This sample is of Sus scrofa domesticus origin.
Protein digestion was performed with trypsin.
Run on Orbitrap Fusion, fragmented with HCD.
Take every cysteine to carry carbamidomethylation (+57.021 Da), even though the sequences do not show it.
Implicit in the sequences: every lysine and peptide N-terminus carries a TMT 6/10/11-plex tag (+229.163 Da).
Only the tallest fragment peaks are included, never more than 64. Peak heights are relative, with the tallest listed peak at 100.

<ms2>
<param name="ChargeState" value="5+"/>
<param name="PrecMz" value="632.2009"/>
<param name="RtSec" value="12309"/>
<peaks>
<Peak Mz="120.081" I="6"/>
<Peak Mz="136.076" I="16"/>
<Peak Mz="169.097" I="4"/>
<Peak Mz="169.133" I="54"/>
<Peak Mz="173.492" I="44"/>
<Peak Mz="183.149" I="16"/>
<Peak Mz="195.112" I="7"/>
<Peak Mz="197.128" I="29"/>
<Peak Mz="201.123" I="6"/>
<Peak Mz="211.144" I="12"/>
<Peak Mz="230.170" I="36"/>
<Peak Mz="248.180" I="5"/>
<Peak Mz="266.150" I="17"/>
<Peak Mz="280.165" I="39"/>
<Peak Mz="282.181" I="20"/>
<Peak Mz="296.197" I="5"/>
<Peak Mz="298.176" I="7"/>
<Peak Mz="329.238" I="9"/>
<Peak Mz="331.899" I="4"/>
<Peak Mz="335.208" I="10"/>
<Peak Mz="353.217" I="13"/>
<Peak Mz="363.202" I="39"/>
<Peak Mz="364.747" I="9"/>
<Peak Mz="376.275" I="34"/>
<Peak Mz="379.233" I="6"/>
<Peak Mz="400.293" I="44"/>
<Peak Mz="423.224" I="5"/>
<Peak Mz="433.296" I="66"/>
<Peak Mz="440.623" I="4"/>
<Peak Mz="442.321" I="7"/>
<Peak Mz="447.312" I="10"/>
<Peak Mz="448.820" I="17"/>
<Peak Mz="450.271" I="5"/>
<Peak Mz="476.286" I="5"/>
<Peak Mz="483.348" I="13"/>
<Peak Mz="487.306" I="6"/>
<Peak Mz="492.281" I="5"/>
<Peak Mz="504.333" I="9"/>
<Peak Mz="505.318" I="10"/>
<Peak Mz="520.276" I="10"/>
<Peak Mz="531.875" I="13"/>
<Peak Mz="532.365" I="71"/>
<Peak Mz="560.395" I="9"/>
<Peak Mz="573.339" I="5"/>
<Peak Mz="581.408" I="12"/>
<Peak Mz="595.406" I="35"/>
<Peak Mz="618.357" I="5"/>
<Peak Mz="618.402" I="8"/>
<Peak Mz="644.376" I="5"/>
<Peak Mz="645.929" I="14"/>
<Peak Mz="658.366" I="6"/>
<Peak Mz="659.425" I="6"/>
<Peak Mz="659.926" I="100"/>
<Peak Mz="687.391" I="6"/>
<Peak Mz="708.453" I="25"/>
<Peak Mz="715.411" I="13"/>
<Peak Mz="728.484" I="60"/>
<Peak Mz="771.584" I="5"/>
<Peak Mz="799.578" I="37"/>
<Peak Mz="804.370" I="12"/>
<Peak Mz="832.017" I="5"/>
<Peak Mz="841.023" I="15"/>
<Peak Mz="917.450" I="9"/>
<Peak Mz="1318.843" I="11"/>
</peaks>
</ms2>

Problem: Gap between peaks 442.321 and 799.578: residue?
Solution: Measured gap 357.257 versus residue mass 357.258: a match to lysine (K) with a TMT 6/10/11-plex tag.

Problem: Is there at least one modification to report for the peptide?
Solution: Nope.

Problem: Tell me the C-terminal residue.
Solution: The residue is lysine (K).

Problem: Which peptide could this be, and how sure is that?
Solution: VIKPPPVEPPPAPIAAPVTVPVVGK - high, 99%

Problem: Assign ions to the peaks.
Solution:
169.097,PA internal
169.133,PV-CO internal
183.149,PI-CO internal
195.112,PP internal
197.128,PV internal
201.123,VT internal
211.144,PI internal
230.170,cleaved tag
266.150,PPA internal
280.165,PVT-H2O internal
282.181,API internal
296.197,VPV internal
298.176,PVT internal
329.238,b1
353.217,APIA internal
363.202,PPPA internal
364.747,y5²⁺
376.275,y1
379.233,PAPI internal
400.293,b3²⁺
423.224,PPVE internal
433.296,y2
442.321,b2
448.820,b4²⁺
450.271,PAPIA internal
476.286,PPAPI internal
520.276,PPPVE internal
532.365,y3
573.339,PPPAPI internal
595.406,b7²⁺
659.926,b8²⁺
708.453,b9²⁺
728.484,y5
771.584,a3
799.578,b3
832.017,b12-H2O²⁺
841.023,b12²⁺
1318.843,b8

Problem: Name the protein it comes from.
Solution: Titin (A0A480SN35), residues 5806 to 5830; number of other genes with the same peptide: 19.

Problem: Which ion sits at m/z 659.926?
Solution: m/z 659.926 = b8²⁺; the first 8 residues (VIKPPPVE), charge 2+.

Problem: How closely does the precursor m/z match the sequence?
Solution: The expected m/z is 632.2004, making the error +0.7 ppm.

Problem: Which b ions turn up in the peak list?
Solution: b1, b2, b3, b4, b7, b8, b9 and b12.